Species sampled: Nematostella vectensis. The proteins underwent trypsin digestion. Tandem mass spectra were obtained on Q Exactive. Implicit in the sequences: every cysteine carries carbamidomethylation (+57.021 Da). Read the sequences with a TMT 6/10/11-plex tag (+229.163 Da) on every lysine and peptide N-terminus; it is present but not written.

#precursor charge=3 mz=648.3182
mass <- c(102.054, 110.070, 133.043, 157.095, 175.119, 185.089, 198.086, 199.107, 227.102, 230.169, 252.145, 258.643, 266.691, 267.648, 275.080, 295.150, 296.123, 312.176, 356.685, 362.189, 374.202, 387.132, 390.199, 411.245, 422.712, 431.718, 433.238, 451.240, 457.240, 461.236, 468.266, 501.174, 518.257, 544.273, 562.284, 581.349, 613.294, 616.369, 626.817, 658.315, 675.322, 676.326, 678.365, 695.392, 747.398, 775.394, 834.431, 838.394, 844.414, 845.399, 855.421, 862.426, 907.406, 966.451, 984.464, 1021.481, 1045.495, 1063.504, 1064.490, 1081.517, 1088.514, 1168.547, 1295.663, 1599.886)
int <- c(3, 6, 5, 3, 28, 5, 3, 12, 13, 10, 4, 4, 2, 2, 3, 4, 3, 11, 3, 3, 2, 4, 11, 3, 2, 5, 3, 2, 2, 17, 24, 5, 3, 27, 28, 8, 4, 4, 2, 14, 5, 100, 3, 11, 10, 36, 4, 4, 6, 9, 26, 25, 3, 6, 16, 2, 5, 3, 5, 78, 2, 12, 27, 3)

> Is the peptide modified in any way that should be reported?
No, none.

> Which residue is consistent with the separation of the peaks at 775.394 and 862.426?
Peak-to-peak difference 87.032; matches serine (S), residue mass 87.032.

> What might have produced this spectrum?
CATNVSPECNLGVHR
ID confidence: 99%

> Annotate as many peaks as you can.
175.119 (y1), 312.176 (y2), 411.245 (y3), 468.266 (y4), 581.349 (y5), 695.392 (y6), 855.421 (y7), 984.464 (y8), 1081.517 (y9), 1168.547 (y10), 390.199 (b1), 461.236 (b2), 562.284 (b3), 676.326 (b4), 775.394 (b5), 862.426 (b6), 1088.514 (b8), 295.150 (y2-NH3), 451.240 (y4-NH3), 678.365 (y6-NH3), 838.394 (y7-NH3), 966.451 (y8-H2O), 1063.504 (y9-H2O), 1064.490 (y9-NH3), 544.273 (b3-H2O), 658.315 (b4-H2O), 844.414 (b6-H2O), 845.399 (b6-NH3), 433.238 (a2), 747.398 (a5), 834.431 (a6), 157.095 (internal GV), 199.107 (internal PE-CO), 227.102 (internal PE), 275.080 (internal CN), 387.132 (internal PEC), 501.174 (internal PECN), 102.054 (immonium E), 110.070 (immonium H), 133.043 (immonium C(cam)), 230.169 (cleaved tag)

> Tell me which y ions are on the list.
y1, y2, y3, y4, y5, y6, y7, y8, y9 and y10.